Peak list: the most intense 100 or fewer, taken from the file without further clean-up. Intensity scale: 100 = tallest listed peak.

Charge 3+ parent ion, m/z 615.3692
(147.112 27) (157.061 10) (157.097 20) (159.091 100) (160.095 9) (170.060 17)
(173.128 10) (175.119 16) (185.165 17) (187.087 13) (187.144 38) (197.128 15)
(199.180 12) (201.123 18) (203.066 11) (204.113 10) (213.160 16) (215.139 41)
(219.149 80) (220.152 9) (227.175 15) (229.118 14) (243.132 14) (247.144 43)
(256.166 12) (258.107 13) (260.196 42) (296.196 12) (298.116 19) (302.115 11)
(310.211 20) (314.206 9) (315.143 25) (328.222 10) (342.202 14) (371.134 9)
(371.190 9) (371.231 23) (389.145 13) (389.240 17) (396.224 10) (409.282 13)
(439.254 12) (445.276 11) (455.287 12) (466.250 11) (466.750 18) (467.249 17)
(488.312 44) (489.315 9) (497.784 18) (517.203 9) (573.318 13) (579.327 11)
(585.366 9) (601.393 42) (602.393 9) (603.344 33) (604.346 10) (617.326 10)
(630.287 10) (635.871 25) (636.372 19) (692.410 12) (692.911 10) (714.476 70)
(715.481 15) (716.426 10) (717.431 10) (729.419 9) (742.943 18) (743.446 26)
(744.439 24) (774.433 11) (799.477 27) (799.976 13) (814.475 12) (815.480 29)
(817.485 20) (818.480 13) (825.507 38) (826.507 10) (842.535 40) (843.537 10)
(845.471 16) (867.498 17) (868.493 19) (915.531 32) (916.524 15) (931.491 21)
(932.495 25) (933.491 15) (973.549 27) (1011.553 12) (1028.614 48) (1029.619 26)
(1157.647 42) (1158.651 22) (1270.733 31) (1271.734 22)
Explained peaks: y_1+ 147.112 | y_2+ 260.196 | y_3+ 389.240 | y_5+ 573.318 | y_6+ 729.419 | y_8+ 915.531 | y_9+ 1028.614 | y_10+ 1157.647 | y_10++ 579.327 | y_11+ 1270.733 | y_11++ 635.871 | y_12++ 692.410 | y_13++ 742.943 | y_14++ 799.477 | b_2+ 247.144 | y_3-H2O+ 371.231 | a_2+ 219.149 | internal VLT-H2O 296.196 | internal LTI-H2O 310.211 | internal VLT 314.206 | internal LTI 328.222 | a_2+ 13C 220.152 | y_11++ 13C 636.372 | y_12++ 13C 692.911 | y_13++ 13C 743.446 | y_14++ 13C 799.976 | y_9+ 13C 1029.619 | y_10+ 13C 1158.651 | y_11+ 13C 1271.734
Peptide matches:
#1 FVLTILELSVRPSELK - 0.99
PTMs: none | Mass error: +2.1 ppm | Explained intensity: 34% | Species: Rattus norvegicus | Neutral mass: 1843.086 Da
Probably mixed in: SDWQLIVELK/2 at m/z 615.84, with b_2+ 203.066 | b_3+ 389.145 | b_4+ 517.203 | y_5+ 601.393 | b_5+ 630.287 | y_6+ 714.476 | y_7+ 842.535

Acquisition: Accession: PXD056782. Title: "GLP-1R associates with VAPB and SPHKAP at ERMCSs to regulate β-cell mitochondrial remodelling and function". The analysed material came from Rattus norvegicus. Experimental condition: material: beta cell line (insulinoma cells); extract: anti-FLAG co-immunoprecipitate, on-bead tryptic digest. enzyme=trypsin. Recorded with HCD fragmentation (instrument: Q Exactive).